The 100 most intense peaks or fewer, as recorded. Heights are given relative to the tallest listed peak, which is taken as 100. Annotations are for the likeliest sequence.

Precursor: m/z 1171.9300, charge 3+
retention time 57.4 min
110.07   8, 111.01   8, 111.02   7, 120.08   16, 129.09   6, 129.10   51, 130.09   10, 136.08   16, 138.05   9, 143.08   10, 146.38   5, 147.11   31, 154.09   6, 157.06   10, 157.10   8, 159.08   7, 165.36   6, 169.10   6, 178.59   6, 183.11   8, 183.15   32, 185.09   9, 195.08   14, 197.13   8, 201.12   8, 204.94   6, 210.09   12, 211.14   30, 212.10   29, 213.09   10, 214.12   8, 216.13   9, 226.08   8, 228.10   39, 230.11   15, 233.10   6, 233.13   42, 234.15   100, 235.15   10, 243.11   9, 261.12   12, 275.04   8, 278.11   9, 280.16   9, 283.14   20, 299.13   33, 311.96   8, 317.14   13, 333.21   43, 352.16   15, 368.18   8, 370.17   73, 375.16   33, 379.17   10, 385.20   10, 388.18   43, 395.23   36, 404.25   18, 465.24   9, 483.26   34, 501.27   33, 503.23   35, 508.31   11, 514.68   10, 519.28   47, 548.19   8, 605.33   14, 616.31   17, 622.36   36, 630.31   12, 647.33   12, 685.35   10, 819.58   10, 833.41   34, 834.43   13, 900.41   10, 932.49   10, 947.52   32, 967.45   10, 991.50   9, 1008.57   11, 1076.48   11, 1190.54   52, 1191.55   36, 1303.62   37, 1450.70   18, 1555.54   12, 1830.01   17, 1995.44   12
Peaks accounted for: 120.08 (imm(F)); 129.10 (y(1)-18); 130.09 (y(1)-17); 136.08 (imm(Y)); 143.08 (internal-AA); 147.11 (y(1)); 157.06 (b(2)-18); 157.10 (internal-PS-28); 159.08 (internal-SA); 183.15 (internal-LP-28); 185.09 (internal-PS); 211.14 (internal-LP); 212.10 (internal-NP); 213.09 (internal-PD); 214.12 (internal-AAA); 216.13 (y(2)-18); 228.10 (b(3)-18); 230.11 (internal-SAA); 233.13 (internal-PY-28); 234.15 (y(2)); 235.15 (y(2) M+1); 243.11 (internal-NQ); 261.12 (internal-PY); 278.11 (internal-YN); 299.13 (b(4)-18); 317.14 (b(4)); 333.21 (y(3)); 370.17 (b(5)-18); 375.16 (internal-PYN); 388.18 (b(5)); 395.23 (internal-LPSP); 404.25 (y(4)); 483.26 (b(6)-18); 501.27 (b(6)); 503.23 (internal-PYNQ); 508.31 (internal-PSPIL); 519.28 (y(5)); 616.31 (internal-PYNQL); 622.36 (internal-PSPILN); 630.31 (y(6)-17); 647.33 (y(6)); 685.35 (b(8)); 833.41 (y(7)); 1008.57 (b(11)); 1076.48 (y(9)); 1190.54 (y(10)); 1191.55 (y(10) M+1); 1303.62 (y(11)); 1450.70 (y(12))
Top hit: SSAAALPSPILNPDIPYNQLFINNEWQDAVSK at M+1
Confidence: 85%
Lower-ranked matches: nothing close
Modified residues: none
Molecular formula: C159H242N40O50
Intensity explained: 76%
Taxon: Homo sapiens

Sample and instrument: Organism of origin: Homo sapiens. The data were collected using HCD fragmentation.